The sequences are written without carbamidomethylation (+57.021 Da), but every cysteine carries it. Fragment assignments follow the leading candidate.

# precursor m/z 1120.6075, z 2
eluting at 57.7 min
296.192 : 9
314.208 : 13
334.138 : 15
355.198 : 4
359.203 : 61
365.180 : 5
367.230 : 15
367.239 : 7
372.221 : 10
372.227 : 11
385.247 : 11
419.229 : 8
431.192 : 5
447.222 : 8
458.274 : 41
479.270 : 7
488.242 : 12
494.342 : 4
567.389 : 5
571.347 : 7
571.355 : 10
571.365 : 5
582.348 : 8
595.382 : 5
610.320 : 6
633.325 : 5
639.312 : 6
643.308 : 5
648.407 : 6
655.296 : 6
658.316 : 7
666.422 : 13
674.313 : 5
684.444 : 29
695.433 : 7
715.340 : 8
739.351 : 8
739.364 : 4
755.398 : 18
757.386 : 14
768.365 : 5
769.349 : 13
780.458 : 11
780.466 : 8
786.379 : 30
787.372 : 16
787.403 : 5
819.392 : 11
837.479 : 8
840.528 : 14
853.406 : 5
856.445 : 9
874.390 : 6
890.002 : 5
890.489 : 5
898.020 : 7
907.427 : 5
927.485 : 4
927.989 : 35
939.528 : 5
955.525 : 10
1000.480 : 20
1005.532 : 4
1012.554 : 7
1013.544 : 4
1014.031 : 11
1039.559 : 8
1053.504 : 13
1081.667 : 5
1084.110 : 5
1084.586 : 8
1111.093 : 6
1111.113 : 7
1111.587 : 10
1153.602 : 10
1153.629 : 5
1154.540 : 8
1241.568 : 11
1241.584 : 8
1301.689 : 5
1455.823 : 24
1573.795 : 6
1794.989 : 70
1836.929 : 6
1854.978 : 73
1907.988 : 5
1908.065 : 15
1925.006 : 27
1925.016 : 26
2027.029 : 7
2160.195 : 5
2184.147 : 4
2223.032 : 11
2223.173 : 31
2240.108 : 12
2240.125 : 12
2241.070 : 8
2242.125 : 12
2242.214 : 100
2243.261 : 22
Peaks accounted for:
- 359.203: y3
- 458.274: y4
- 571.355: y5
- 684.444: y6
- 840.528: y8
- 1081.667: y10
- 1455.823: y13
- 1794.989: y17
- 1908.065: y18
- 666.422: y6-18
- 768.365: b8-17
- 1111.587: precursor-18^2
Best hit: AFNLPNGAPYNLQGVIIVPSR
Probability: 0.90
Close rivals: none found
PTMs: none | Elemental formula: C103H162N28O28 | Theoretical neutral mass: 2239.2113 Da | Matched intensity: 23% | Cleavages seen: 9 of 20 | Protein match: Uncharacterized protein (D1631_15605, A0A3M7TKR8) | Position in protein: 197-217 | Organism: Chryseobacterium nematophagum | Measured neutral mass: 2239.200 Da | Order not shown by the fragments: A1-N3, P5-A8, P9-N11, L12-Q13, G14-V15, P19-R21

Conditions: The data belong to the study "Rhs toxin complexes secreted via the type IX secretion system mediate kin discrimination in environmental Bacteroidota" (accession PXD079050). Sample species: Chryseobacterium nematophagum. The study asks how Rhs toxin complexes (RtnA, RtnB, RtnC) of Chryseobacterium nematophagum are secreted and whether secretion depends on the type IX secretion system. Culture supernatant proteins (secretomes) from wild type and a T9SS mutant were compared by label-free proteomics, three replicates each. Sample conditions: material: culture supernatant (secreted proteins); genotype: wild type; time: overnight culture; extract: TCA precipitation. Proteins were subjected to digestion with trypsin. The data come from timsTOF HT.